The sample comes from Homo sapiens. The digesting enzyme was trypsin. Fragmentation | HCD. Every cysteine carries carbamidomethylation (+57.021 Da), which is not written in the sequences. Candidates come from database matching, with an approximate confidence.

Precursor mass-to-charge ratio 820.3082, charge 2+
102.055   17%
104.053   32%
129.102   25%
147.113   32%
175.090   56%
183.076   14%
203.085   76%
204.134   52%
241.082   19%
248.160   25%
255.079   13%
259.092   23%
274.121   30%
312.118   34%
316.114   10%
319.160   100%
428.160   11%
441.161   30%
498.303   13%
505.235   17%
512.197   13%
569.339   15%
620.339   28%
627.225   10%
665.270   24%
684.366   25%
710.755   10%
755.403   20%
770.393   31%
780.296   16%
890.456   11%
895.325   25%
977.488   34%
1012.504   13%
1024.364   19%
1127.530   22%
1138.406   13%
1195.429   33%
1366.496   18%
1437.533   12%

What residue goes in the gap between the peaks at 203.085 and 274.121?
The distance between the peaks is 71.036, which fits the residue mass of alanine (A), 71.037.

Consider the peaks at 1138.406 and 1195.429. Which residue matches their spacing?
A gap of 57.023 fits glycine (G), residue mass 57.021.

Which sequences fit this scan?
MAAGNGNEDDCWN[Deamidated]GK 99%

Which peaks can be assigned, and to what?
147.113 y1 +K | 204.134 y2 +G | 319.160 y3 +N[Deamidated] | 505.235 y4 +W | 665.270 y5 +C | 780.296 y6 +D | 895.325 y7 +D | 1024.364 y8 +E | 1138.406 y9 +N | 1195.429 y10 +G | 1366.496 y12 +GN | 1437.533 y13 +A | 203.085 b2 +MA | 274.121 b3 +A | 129.102 y1-H2O | 710.755 y13-NH3++ | 428.160 b5-NH3 | 175.090 a2 | 102.055 immonium E | 104.053 immonium M

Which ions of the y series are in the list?
y1, y2, y3, y4, y5, y6, y7, y8, y9, y10, y12 and y13.

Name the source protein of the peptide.
Glypican-4 (GPC4, O75487), residues 413 to 427.

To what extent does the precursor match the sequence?
The calculated m/z comes out at 820.3092, for an error of -1.2 ppm.